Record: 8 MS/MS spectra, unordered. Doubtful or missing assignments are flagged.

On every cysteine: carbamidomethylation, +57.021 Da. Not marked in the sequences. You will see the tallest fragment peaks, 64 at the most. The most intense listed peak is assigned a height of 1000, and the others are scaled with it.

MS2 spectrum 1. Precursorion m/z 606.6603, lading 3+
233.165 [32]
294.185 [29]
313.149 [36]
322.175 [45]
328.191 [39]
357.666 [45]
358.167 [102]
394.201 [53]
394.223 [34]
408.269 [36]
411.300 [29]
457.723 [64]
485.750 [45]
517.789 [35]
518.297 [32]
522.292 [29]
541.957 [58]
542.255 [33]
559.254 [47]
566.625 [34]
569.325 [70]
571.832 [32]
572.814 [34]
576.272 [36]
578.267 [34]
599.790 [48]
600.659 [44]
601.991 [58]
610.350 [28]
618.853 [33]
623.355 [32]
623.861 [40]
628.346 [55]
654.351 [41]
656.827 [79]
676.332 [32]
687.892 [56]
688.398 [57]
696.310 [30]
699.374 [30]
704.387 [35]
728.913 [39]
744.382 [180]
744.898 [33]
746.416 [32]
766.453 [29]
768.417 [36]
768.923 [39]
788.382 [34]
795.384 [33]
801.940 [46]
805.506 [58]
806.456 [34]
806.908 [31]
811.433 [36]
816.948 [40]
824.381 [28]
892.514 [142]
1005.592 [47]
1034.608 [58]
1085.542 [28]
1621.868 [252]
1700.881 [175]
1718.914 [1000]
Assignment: VPSQYTHLSGLLDIFK
P(correct): 90%
Other possibilities: none
Chemical formula: C85H132N20O24
Calculated mass: 1816.9723 Da
Fragment annotation:
- 294.185: y2
- 313.149: PSQ internal
- 522.292: y4
- 571.832: y10++
- 600.659: p-H2O+++
- 676.332: b6
- 795.384: b7-H2O
- 811.433: y14++
- 892.514: y8
- 1005.592: y9
- 1621.868: y14
- 1718.914: y15

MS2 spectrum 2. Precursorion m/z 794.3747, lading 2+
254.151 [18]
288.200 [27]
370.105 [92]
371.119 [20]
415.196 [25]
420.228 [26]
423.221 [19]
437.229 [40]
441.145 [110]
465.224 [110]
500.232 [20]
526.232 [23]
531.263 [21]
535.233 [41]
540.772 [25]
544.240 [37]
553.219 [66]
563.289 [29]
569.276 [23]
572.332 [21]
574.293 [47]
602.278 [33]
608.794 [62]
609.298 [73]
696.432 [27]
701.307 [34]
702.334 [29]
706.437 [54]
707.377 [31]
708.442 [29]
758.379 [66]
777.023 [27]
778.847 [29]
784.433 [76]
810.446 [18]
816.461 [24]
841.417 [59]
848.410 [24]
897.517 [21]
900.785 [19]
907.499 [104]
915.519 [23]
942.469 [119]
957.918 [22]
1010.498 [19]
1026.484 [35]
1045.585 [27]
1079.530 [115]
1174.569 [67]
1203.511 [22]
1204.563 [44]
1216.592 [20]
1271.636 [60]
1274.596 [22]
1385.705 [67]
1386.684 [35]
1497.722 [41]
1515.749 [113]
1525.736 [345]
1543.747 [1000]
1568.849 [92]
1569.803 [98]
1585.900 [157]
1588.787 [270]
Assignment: NAQTFGFDLSSLCK
P(correct): 90%
Other possibilities: none
Chemical formula: C69H106N18O23S
Calculated mass: 1586.7399 Da
Fragment annotation:
- 415.196: b4
- 420.228: y3
- 707.377: y6
- 1026.484: y9
- 1274.596: y11

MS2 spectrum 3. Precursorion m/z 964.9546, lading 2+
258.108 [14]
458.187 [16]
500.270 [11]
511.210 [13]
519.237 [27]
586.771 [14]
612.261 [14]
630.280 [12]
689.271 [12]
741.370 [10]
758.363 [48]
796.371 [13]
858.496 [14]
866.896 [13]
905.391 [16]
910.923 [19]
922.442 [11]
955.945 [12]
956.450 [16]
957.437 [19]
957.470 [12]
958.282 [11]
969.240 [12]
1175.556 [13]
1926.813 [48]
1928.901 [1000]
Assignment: EQAEATKPPAEACEELR
P(correct): 90%
Other possibilities: none
Chemical formula: C79H129N23O31S
Calculated mass: 1927.8946 Da
Fragment annotation:
- 258.108: b2
- 458.187: b4
- 511.210: b5-H2O
- 612.261: b6-H2O
- 630.280: b6
- 758.363: b7
- 955.945: p-H2O++
- 956.450: p-NH3++
- 1928.901: p

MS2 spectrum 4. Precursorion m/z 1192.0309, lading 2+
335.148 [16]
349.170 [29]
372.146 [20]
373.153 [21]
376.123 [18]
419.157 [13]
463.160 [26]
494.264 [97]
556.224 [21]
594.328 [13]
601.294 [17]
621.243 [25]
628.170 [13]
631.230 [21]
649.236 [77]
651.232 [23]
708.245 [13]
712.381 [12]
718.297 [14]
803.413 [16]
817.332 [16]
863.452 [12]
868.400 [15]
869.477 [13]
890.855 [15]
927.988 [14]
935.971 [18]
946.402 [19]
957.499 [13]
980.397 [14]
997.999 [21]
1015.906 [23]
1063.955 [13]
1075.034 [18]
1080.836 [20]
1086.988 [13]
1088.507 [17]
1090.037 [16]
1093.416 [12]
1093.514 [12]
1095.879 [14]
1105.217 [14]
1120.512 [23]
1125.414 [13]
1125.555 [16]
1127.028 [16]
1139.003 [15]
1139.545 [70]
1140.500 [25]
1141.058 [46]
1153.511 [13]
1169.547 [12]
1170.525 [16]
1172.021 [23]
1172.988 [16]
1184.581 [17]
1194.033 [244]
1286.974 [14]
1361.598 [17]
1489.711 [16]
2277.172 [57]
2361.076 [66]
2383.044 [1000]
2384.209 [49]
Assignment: SGSCAWPAEEEPSTEATVPSYK
P(correct): 60%
Other possibilities: none
Fragment annotation:
- 463.160: b5
- 494.264: y4
- 621.243: a6
- 631.230: b6-H2O
- 649.236: b6
- 817.332: b8
- 2383.044: p

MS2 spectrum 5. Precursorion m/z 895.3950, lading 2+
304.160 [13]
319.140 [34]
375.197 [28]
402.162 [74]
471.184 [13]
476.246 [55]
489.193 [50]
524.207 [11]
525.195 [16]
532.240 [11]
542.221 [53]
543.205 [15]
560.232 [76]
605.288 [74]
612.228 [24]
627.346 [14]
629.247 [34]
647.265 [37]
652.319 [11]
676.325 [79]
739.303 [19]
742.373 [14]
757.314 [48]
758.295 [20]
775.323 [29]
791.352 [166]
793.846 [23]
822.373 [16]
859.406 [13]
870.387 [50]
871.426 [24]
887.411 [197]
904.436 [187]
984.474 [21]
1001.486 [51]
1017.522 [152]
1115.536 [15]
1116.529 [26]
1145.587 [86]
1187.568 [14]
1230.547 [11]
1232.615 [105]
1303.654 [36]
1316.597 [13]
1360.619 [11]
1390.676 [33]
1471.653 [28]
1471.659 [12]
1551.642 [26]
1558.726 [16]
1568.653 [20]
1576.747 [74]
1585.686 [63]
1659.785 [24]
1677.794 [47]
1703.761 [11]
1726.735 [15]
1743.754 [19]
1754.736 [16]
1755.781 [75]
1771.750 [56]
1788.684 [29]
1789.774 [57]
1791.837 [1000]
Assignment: KAAPSTADEGWDNQNW
P(correct): 90%
Other possibilities: none
Chemical formula: C77H108N22O28
Calculated mass: 1788.7703 Da
Fragment annotation:
- 319.140: y2
- 627.346: b7
- 742.373: b8
- 1471.653: b14
- 1568.653: b15-NH3
- 1585.686: b15
- 1789.774: p

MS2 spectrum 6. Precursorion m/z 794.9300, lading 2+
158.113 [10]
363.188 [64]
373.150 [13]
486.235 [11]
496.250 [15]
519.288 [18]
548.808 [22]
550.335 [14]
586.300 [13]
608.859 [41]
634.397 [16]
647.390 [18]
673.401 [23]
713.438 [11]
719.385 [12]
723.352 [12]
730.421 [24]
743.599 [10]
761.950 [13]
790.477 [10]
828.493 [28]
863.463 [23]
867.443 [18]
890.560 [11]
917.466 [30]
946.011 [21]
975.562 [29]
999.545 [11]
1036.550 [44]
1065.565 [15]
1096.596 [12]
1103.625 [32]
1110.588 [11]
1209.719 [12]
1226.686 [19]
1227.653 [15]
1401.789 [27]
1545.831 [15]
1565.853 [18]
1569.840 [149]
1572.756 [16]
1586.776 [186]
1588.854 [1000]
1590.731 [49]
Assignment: EGWLQFRPLVTDK
P(correct): 90%
Other possibilities: none
Chemical formula: C74H113N19O20
Calculated mass: 1587.8409 Da
Fragment annotation:
- 363.188: y3
- 373.150: b3
- 486.235: b4
- 608.859: y10++
- 828.493: y7
- 917.466: b7
- 975.562: y8
- 1103.625: y9
- 1110.588: b9-NH3
- 1226.686: b10
- 1588.854: p

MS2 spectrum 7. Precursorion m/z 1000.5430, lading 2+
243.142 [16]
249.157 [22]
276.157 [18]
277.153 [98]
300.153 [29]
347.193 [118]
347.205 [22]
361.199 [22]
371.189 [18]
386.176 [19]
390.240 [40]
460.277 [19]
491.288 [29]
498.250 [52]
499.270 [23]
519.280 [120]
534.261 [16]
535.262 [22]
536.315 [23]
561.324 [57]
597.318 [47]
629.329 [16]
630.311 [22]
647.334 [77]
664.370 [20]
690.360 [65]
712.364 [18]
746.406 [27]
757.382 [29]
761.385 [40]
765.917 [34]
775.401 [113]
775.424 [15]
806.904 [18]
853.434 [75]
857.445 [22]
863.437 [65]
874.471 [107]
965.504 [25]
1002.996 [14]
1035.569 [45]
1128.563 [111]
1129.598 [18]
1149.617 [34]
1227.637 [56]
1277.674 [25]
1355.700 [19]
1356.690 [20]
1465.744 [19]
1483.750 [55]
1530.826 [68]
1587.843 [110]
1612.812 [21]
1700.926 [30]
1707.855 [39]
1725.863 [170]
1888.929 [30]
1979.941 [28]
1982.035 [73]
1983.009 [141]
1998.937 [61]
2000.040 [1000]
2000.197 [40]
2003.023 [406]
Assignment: ADLIGPGVQNPLLDVHWR
P(correct): 90%
Other possibilities: none
Chemical formula: C91H142N26O25
Calculated mass: 1999.0639 Da
Fragment annotation:
- 300.153: b3
- 361.199: y2
- 498.250: y3
- 597.318: y4
- 712.364: y5
- 765.917: y13++
- 965.504: b10
- 1035.569: y8
- 1149.617: y9
- 1277.674: y10
- 1530.826: y13
- 1587.843: y14
- 1700.926: y15

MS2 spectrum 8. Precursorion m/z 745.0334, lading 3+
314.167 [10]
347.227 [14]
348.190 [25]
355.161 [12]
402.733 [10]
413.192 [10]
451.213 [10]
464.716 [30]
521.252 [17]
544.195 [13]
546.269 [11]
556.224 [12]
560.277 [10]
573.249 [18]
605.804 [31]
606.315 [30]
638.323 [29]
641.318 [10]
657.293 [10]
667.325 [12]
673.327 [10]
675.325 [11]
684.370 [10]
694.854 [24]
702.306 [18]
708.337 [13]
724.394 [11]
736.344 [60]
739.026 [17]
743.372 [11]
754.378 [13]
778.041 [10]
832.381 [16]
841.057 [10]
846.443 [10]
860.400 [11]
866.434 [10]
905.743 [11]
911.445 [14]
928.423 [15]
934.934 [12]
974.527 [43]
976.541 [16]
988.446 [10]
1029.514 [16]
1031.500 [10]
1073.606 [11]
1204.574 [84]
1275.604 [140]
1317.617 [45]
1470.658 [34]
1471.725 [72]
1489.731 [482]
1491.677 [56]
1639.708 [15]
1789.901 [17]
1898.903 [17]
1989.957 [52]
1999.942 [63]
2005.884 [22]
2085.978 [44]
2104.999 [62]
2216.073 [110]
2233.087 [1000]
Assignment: KDAEEEESELVGDRPTTLSK
P(correct): 90%
Other possibilities: none
Chemical formula: C92H153N25O39
Calculated mass: 2232.0758 Da
Fragment annotation:
- 347.227: y3
- 556.224: b5-NH3
- 573.249: b5
- 702.306: b6
- 739.026: p-H2O+++
- 934.934: b17-H2O++
- 974.527: y9
- 1073.606: y10
- 1789.901: y16
- 1989.957: y18
- 1999.942: b18
- 2104.999: y19
- 2233.087: p

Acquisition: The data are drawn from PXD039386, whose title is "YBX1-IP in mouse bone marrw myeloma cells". Source species: Mus musculus. Conditions of this sample: material: bone marrow myeloma cells; treatment: immunoprecipitation with anti-YBX1 antibody; extract: YBX1 immunoprecipitate, in-gel trypsin digest. Digestion of the proteins employed trypsin. Run on Q Exactive HF, fragmented with CID.